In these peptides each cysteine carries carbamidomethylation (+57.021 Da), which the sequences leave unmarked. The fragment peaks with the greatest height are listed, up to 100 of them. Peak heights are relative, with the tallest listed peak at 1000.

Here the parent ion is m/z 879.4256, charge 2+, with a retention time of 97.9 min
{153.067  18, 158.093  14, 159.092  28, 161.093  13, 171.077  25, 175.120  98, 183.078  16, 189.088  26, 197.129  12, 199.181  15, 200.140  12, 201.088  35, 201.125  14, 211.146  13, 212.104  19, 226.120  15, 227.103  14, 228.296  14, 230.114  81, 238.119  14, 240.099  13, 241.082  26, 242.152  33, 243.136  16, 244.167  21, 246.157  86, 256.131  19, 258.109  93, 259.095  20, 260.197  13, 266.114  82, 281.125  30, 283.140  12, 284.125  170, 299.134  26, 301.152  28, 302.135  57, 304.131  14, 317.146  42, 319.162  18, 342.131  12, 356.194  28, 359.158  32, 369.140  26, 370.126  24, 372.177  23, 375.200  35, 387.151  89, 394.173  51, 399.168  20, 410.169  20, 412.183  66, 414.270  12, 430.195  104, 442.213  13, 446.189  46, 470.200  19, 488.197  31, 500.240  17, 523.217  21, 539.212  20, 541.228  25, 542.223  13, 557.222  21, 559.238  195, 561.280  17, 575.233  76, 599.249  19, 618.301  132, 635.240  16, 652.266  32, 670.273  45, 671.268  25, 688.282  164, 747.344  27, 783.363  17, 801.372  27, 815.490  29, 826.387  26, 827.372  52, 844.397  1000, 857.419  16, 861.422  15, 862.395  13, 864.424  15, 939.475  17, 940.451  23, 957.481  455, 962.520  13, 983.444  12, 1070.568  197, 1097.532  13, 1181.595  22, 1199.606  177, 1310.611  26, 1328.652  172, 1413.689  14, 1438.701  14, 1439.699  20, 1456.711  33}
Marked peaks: 175.120 = y1, 246.157 = y2, 375.200 = y3, 561.280 = y4, 618.301 = y5, 747.344 = y6, 844.397 = y7, 957.481 = y8, 1070.568 = y9, 1199.606 = y10, 1328.652 = y11, 1456.711 = y12, 201.088 = b2, 302.135 = b3, 430.195 = b4, 559.238 = b5, 688.282 = b6, 801.372 = b7, 158.093 = y1-17, 826.387 = y7-18, 827.372 = y7-17, 939.475 = y8-18, 940.451 = y8-17, 1181.595 = y10-18, 1438.701 = y12-18, 183.078 = b2-18, 284.125 = b3-18, 412.183 = b4-18, 541.228 = b5-18, 670.273 = b6-18, 161.093 = int. ST-28, 171.077 = int. ST-18, 189.088 = int. ST, 211.146 = int. LP, 212.104 = int. TQ-18, 227.103 = int. PE, 230.114 = int. TQ, 240.099 = int. QE-18, 241.082 = int. EE-18, 243.136 = int. EI, 258.109 = int. QE, 259.095 = int. EE, 299.134 = int. STQ-18, 317.146 = int. STQ, 359.158 = int. TQE, 369.140 = int. QEE-18, 372.177 = int. EEI, 387.151 = int. QEE, 446.189 = int. STQE, 488.197 = int. TQEE, 500.240 = int. QEEI, 599.249 = int. PEGWE, 159.092 = W immonium, 1439.699 = y12-18 M+1
Peptide candidates:
1. [Acetyl]-ASTQEEILPEGWEAR, 99%
Formula: C76H116N20O28 | Error: +5.6 ppm | Explained intensity: 81% | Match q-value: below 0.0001 | Organism: Bombyx mori

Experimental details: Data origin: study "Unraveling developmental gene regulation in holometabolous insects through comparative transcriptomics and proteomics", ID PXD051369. Sampled organism(s): Bombyx mori. Conditions of this sample: material: whole animal; time: pupa, day 3 post-pupation; stage: pupa. Digestion of the proteins employed trypsin. Fragmentation was carried out by HCD, with Orbitrap Exploris 480 as the instrument.